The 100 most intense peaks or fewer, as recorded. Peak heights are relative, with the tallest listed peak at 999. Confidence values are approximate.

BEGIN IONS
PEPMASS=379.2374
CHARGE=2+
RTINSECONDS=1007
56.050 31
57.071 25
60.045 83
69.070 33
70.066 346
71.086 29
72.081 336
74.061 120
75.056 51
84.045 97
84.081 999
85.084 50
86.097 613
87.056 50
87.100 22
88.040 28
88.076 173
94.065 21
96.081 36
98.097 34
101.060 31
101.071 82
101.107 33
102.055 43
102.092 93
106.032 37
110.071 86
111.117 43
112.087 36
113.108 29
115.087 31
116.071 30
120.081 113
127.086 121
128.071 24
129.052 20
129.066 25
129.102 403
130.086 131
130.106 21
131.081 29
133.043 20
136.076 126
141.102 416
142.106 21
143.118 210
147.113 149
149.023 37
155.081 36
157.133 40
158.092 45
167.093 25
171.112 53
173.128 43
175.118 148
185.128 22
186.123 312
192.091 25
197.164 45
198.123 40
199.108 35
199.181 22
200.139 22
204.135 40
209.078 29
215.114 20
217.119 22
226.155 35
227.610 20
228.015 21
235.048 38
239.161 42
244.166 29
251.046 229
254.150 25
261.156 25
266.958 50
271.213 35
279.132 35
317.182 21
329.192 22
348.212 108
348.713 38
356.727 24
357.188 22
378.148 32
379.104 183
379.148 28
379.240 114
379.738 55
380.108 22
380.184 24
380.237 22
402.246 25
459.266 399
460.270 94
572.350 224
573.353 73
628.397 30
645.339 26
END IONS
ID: (+57.02)-KIGAVGR [75%]; K(+57.02)IGAVGR [10%]
Localization is not certain.
Observed mass: 756.460 Da
Ion assignments, taking the likeliest candidate: 175.118 (y1 +R); 402.246 (y4 +AVG); 459.266 (y5 +G); 572.350 (y6 +I); 186.123 (b1 +(+57.02)-K); 158.092 (y1-17); 215.114 (y2-17); 271.213 (a2); 72.081 (V immonium); 84.081 (K-17 immonium); 86.097 (L/I immonium); 101.107 (K immonium); 112.087 (R-17 immonium); 85.084 (K-17 immonium iso1); 87.100 (L/I immonium iso1); 460.270 (y5 iso1); 573.353 (y6 iso1)

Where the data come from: Sample details: genotype: wild type; material: liver. The enzyme used for digestion was trypsin. The experiment used HCD for fragmentation.